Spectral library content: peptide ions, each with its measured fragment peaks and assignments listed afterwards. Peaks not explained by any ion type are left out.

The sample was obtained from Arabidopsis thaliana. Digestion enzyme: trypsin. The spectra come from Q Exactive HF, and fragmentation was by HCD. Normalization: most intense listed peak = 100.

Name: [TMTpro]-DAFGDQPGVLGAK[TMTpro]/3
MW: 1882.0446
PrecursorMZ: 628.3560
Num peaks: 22
101.07 10 imm. Q
120.08 40 imm. F
155.08 69 internal PG
173.06 12 internal GD
244.09 8 internal DQ
254.15 36 internal PGV
301.11 5 internal GDQ
305.21 14 whole tag
320.12 7 internal FGD
420.24 26 b1
451.32 55 y1
491.28 59 b2
522.36 30 y2
579.38 100 y3
610.35 8 a3
638.35 43 b3
692.46 46 y4
695.37 28 b4
810.40 71 b5
910.46 14 a6
938.45 71 b6
1092.53 11 b8
P(correct): 99%

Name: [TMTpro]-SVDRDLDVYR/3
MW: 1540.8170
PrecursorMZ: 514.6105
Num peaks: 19
112.09 18 imm. R-NH3
136.08 69 imm. Y
158.09 24 y1-NH3
175.12 100 y1
305.21 19 whole tag
321.16 22 y2-NH3
338.18 15 y2
392.25 23 b1
437.25 80 y3
468.75 30 y7++
491.31 8 b2
500.24 9 internal DRDL
552.28 21 y4
553.29 65 b7++
606.34 10 b3
665.36 27 y5
780.39 20 y6
860.44 10 b5-NH3
1034.49 9 y8-NH3
P(correct): 90%

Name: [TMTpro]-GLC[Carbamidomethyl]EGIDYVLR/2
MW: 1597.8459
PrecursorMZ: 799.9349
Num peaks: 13
112.09 9 imm. R-NH3
136.08 36 imm. Y
158.09 15 y1-NH3
175.12 74 y1
271.18 14 y2-NH3
288.20 8 y2
305.21 45 whole tag
362.24 12 b1
475.32 11 b2
550.33 100 y4
821.41 14 b5
835.47 20 y7
1049.52 24 b7
P(correct): 99%